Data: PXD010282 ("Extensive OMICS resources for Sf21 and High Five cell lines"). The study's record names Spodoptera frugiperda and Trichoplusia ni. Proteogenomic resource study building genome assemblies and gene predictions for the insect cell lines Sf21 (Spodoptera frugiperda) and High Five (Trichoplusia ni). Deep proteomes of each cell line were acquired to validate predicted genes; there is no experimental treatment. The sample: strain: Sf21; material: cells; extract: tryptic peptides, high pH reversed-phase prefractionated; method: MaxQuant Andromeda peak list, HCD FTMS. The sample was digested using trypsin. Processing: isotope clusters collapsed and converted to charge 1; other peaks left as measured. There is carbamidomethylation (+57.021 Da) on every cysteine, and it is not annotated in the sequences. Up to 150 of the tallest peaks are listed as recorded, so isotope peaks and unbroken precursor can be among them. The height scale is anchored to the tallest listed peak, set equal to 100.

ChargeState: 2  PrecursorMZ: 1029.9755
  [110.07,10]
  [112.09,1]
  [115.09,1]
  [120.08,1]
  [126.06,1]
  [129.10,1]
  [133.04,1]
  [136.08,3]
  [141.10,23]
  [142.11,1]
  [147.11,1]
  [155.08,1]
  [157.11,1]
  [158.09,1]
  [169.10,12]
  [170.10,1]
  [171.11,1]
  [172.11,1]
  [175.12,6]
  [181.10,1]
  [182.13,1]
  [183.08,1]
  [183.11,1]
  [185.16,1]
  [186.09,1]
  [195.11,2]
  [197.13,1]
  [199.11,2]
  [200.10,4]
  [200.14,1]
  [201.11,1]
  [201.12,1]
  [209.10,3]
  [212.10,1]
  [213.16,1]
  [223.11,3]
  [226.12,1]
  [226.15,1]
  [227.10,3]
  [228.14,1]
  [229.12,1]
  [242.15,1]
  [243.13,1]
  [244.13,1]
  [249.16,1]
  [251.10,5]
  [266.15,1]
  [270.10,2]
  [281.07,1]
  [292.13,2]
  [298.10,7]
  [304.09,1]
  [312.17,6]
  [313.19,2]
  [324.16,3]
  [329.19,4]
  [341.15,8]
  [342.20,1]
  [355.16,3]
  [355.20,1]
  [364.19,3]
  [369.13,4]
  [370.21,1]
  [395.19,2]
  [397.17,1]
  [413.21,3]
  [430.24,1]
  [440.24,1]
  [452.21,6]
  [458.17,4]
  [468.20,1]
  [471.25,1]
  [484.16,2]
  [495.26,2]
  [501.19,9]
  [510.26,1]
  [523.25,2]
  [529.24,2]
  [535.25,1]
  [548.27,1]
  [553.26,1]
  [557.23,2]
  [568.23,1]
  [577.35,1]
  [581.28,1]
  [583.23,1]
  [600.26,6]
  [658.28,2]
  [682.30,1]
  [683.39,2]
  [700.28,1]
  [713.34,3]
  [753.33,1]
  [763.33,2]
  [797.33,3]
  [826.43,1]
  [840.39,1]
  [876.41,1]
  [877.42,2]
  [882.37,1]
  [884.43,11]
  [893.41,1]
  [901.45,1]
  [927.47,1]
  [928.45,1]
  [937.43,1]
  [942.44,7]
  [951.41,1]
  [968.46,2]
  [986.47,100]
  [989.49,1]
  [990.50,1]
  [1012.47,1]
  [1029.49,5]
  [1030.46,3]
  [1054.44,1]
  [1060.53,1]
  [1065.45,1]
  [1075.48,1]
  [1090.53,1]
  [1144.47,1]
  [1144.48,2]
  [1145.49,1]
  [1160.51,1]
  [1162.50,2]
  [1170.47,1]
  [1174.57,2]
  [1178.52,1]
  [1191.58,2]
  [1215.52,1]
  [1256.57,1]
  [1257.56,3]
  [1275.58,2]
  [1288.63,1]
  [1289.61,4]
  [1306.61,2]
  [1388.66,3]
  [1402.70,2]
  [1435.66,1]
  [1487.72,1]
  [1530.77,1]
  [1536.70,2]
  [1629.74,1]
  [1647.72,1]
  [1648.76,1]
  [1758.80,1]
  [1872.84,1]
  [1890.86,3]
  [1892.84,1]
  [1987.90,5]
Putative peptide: APPEQTEDTYTLLVCHAN (confidence 0.99)
Modifications: only the fixed ones; Precursor error: +0.0 ppm; Share of listed intensity explained: 32%; Order not fixed by the main ion series: H16-N18
Explained peaks: 341.15 = y3 | 501.19 = y4 | 600.26 = y5 | 713.34 = y6 | 826.43 = y7 | 927.47 = y8 | 1090.53 = y9 | 1191.58 = y10 | 1306.61 = y11 | 1435.66 = y12 | 1536.70 = y13 | 1890.86 = y16 | 1987.90 = y17 | 169.10 = b2 | 266.15 = b3 | 395.19 = b4 | 523.25 = b5 | 753.33 = b7 | 186.09 = y2-H2O | 484.16 = y4-NH3 | 583.23 = y5-NH3 | 1647.72 = y14-NH3 | 1872.84 = y16-H2O | 951.41 = b9-H2O | 1215.52 = b11-H2O | 141.10 = a2 | 495.26 = a5 | 324.16 = int. PPE | 355.16 = int. PEQ | 369.13 = int. CHA | 397.17 = int. VCH | 452.21 = int. PPEQ | 468.20 = int. VCHA | 553.26 = int. PPEQT | 682.30 = int. PPEQTE | 700.28 = int. PEQTED | 110.07 = imm H | 133.04 = imm C(cam) | 136.08 = imm Y | 142.11 = a2 13C | 170.10 = b2 13C